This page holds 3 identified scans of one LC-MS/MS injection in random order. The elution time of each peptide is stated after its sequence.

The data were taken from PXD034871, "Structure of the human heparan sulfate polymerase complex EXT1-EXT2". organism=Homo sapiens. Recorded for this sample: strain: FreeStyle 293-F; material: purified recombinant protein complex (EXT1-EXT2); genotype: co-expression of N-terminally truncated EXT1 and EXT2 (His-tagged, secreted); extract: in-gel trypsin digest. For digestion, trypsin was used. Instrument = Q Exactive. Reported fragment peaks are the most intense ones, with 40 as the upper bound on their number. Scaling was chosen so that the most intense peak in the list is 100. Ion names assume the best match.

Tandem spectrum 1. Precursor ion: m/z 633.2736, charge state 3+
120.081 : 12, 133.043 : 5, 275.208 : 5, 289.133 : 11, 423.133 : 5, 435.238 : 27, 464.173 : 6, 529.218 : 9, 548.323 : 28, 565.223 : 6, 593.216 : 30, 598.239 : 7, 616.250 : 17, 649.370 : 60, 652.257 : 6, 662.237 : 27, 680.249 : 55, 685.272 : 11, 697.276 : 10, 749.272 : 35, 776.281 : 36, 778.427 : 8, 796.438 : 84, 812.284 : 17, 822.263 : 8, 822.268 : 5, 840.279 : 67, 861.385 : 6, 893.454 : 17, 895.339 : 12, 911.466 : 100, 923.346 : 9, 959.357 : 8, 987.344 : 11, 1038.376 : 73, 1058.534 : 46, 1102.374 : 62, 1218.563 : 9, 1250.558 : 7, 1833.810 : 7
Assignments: 275.21 [y2 +KK], 435.24 [y3 +C[Carbamidomethyl]], 548.32 [y4 +L], 649.37 [y5 +T], 796.44 [y6 +F], 911.47 [y7 +D], 1058.53 [y8 +F], 1218.56 [y9 +C[Carbamidomethyl]], 464.17 [b3 +C[Carbamidomethyl]RM[Oxidation]], 593.22 [b4 +E], 680.25 [b5 +S], 840.28 [b6 +C[Carbamidomethyl]], 987.34 [b7 +F], 1102.37 [b8 +D], 778.43 [y6-H2O], 893.45 [y7-H2O], 529.22 [b4-CH4SO], 616.25 [b5-CH4SO], 662.24 [b5-H2O], 776.28 [b6-CH4SO], 822.27 [b6-H2O], 923.35 [b7-CH4SO], 1038.38 [b8-CH4SO], 133.04 [a1], 565.22 [a4], 652.26 [a5], 812.28 [a6], 959.36 [a7], 289.13 [int(C[Carbamidomethyl]K)], 423.13 [int(C[Carbamidomethyl]FD)], 120.08 [Imm-F]
Candidate peptides:
1) C[Carbamidomethyl]RM[Oxidation]ESC[Carbamidomethyl]FDFTLC[Carbamidomethyl]KK, probability 99%
Retention time: 15.1 min

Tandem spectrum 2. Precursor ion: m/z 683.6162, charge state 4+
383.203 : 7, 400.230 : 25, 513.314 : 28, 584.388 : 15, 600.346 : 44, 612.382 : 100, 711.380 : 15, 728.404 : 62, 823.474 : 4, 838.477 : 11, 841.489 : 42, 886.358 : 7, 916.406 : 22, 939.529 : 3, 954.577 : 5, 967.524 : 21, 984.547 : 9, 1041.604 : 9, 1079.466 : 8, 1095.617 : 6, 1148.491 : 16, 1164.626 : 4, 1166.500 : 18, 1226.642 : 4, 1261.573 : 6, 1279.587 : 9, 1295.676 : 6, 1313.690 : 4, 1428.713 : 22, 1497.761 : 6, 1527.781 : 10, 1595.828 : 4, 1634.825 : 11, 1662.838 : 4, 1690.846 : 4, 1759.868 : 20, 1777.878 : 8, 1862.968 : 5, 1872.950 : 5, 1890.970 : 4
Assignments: 400.23 [y3 +PQR], 600.35 [y5 +SI], 728.40 [y6 +Q], 841.49 [y7 +L], 954.58 [y8 +I], 1041.60 [y9 +S], 513.31 [b5], 612.38 [b6 +V], 838.48 [b8 +PE], 967.52 [b9 +E], 1095.62 [b10 +K], 1313.69 [b12 +MS], 1428.71 [b13 +D], 1527.78 [b14 +V], 1690.85 [b15 +Y], 1777.88 [b16 +S], 1890.97 [b17 +I], 383.20 [y3-NH3], 823.47 [y7-H2O], 1295.68 [b12-H2O], 1759.87 [b16-H2O], 1872.95 [b17-H2O], 584.39 [a6], 939.53 [a9], 1862.97 [a17]
Candidate peptides:
1) RASVVVPEEKMSDVYSILQSIPQR, probability 99%
Retention time: 28.2 min

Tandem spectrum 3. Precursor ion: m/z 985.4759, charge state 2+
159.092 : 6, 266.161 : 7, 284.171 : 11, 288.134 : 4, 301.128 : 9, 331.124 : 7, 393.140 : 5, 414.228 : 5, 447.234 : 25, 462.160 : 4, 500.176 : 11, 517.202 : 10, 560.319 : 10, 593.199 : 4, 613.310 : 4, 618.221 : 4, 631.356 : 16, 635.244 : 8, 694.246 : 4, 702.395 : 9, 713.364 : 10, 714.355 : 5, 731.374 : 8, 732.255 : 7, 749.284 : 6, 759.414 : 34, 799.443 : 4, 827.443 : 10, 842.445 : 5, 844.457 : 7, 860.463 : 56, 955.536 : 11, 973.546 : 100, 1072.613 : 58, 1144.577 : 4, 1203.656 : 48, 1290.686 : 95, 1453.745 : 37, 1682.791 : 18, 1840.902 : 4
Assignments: 284.17 [y2 +HK], 447.23 [y3 +Y], 560.32 [y4 +I], 631.36 [y5 +A], 702.40 [y6 +A], 759.41 [y7 +G], 860.46 [y8 +T], 973.55 [y9 +L], 1072.61 [y10 +V], 1203.66 [y11 +M], 1290.69 [y12 +S], 1453.75 [y13 +Y], 288.13 [b2 +WT], 517.20 [b4 +ND], 266.16 [y2-H2O], 842.45 [y8-H2O], 955.54 [y9-H2O], 500.18 [b4-NH3], 749.28 [b6-H2O], 301.13 [int(YH)], 331.12 [int(TND)], 393.14 [int(NDY)], 159.09 [Imm-W]
Candidate peptides:
1) WTNDYSMVLTGAAIYHK, probability 99%
Retention time: 25.6 min